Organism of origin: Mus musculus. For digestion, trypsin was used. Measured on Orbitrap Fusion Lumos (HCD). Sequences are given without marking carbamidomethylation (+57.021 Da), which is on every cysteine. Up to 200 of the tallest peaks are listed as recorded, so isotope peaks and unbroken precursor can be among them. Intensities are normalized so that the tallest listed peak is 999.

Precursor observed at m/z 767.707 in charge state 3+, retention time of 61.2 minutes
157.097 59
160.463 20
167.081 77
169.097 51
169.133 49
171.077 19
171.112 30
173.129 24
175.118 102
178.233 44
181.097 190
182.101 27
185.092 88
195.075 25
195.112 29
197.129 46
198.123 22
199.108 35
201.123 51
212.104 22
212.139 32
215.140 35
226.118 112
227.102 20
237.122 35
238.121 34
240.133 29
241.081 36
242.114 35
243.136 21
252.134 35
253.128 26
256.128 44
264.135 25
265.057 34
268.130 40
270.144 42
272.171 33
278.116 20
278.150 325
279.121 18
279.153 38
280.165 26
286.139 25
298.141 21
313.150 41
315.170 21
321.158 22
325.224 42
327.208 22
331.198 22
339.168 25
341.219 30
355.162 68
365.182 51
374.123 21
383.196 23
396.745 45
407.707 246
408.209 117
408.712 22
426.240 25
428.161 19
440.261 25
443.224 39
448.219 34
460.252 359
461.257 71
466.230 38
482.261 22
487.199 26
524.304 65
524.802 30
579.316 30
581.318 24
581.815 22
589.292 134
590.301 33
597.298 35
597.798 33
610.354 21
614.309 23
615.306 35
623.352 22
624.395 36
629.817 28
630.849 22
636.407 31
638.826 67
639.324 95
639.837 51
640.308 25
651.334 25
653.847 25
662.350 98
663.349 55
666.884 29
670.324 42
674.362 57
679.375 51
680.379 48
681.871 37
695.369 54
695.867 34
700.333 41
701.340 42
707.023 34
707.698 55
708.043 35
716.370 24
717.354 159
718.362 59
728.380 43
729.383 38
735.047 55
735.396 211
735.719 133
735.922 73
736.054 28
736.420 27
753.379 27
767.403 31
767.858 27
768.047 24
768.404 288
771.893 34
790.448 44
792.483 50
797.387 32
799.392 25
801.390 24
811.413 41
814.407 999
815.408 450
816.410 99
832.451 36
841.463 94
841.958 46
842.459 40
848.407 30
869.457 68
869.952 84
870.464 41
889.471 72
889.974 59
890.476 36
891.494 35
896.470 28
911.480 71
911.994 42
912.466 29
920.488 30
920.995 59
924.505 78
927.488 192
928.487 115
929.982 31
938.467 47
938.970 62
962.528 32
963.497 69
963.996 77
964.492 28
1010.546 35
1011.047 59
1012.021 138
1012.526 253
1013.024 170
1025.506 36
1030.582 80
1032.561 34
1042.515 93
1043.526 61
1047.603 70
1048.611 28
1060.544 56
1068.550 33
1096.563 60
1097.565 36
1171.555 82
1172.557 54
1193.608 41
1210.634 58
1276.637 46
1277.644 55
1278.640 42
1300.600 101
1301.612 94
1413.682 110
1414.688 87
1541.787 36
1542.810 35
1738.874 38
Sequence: T[+79.9663]PPSTPVKLEEDLPQEPTSR
Estimated probability: 99%
Mods: phosphorylation on T1
Formula: C96H158N25O38P
Calculated mass: 2300.0937 Da
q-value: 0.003
Protein: Alpha-adducin (Add1, Q9QYC0)
Cleavage: one end was not made by the enzyme
Order not shown by the fragments: S4-T5, P6-V7, P17-S19
Annotated peaks: 157.097 (PS-CO internal) | 167.081 (PS-H2O internal) | 169.133 (PV-CO internal) | 171.112 (TP-CO internal) | 175.118 (y1) | 181.097 (b2-H3PO4) | 182.101 (b2-H3PO4 M+1) | 185.092 (PS internal) | 195.112 (PP internal) | 197.129 (PV internal) | 198.123 (PQ-CO internal) | 199.108 (TP internal) | 215.140 (LE-CO internal) | 226.118 (PQ internal) | 227.102 (EP internal) | 243.136 (LE internal) | 268.130 (PST-H2O internal) | 278.150 (b3-H3PO4) | 279.153 (b3-H3PO4 M+1) | 286.139 (PST internal) | 325.224 (PVK internal) | 355.162 (PQE internal) | 365.182 (b4-H3PO4) | 383.196 (PPST internal) | 407.707 (y7(2+)) | 408.209 (y7(2+) M+1) | 408.712 (y7(2+) M+2) | 443.224 (y4-NH3) | 460.252 (y4) | 461.257 (y4 M+1) | 466.230 (b5-H3PO4) | 482.261 (PSTPV internal) | 579.316 (PPSTPV internal) | 581.318 (b11-H3PO4(2+)) | 581.815 (b11-H3PO4(2+) M+1) | 589.292 (y5) | 590.301 (y5 M+1) | 610.354 (PSTPVK internal) | 638.826 (b12-H3PO4(2+)) | 639.324 (b12-H3PO4(2+) M+1) | 662.350 (b7-H3PO4) | 663.349 (b7-H3PO4 M+1) | 695.369 (b13-H3PO4(2+)) | 695.867 (b13-H3PO4(2+) M+1) | 700.333 (y6-NH3) | 717.354 (y6) | 718.362 (y6 M+1) | 735.047 (prec-H3PO4(3+)) | 790.448 (b8-H3PO4) | 797.387 (y7-NH3) | 814.407 (y7) | 815.408 (y7 M+1) | 816.410 (y7 M+2) | 848.407 (b15-NH3(2+)) | 869.457 (y15(2+)) | 869.952 (y15(2+) M+1) | 927.488 (y8) | 928.487 (y8 M+1) | 963.497 (y17(2+)) | 963.996 (y17(2+) M+1) | 964.492 (y17(2+) M+2) | 1012.021 (y18(2+)) | 1012.526 (y18(2+) M+1) | 1013.024 (y18(2+) M+2) | 1032.561 (b10-H3PO4) | 1042.515 (y9) | 1043.526 (y9 M+1) | 1060.544 (y19(2+)) | 1171.555 (y10) | 1172.557 (y10 M+1) | 1276.637 (b12-H3PO4) | 1277.644 (b12-H3PO4 M+1) | 1278.640 (b12-H3PO4 M+2) | 1300.600 (y11) | 1301.612 (y11 M+1) | 1413.682 (y12) | 1414.688 (y12 M+1) | 1541.787 (y13)